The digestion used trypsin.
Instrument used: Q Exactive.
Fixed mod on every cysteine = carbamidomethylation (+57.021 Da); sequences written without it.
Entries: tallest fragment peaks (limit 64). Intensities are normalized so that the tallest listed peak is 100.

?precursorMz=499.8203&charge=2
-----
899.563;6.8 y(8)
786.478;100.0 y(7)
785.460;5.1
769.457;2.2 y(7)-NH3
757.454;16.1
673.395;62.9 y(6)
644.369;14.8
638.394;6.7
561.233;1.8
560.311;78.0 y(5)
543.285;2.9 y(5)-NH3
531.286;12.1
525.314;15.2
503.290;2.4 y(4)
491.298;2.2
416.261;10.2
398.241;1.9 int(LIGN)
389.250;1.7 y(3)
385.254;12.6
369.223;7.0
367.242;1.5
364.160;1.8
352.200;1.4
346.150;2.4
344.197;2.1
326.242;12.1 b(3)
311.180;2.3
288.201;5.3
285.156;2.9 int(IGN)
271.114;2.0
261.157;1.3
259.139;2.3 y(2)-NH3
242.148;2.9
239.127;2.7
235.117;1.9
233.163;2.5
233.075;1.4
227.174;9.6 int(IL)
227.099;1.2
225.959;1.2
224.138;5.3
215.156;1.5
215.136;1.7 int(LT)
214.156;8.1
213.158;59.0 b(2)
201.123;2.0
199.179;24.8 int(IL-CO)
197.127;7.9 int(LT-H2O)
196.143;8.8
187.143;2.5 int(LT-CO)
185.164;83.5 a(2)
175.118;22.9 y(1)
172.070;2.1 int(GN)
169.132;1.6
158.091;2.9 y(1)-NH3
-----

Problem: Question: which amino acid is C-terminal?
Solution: Residue: arginine (R).

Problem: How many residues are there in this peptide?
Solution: Length: 9 residues.

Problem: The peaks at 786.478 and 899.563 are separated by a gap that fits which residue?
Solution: Peak-to-peak difference 113.085; matches leucine or isoleucine (L/I), residue mass 113.084.

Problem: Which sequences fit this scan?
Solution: VILIGNLTR [high]

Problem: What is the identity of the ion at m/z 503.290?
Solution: The peak at m/z 503.290 is assigned to y(4), which represents the last 4 residues (NLTR), charge 1+.

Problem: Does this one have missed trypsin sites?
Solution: Zero missed sites.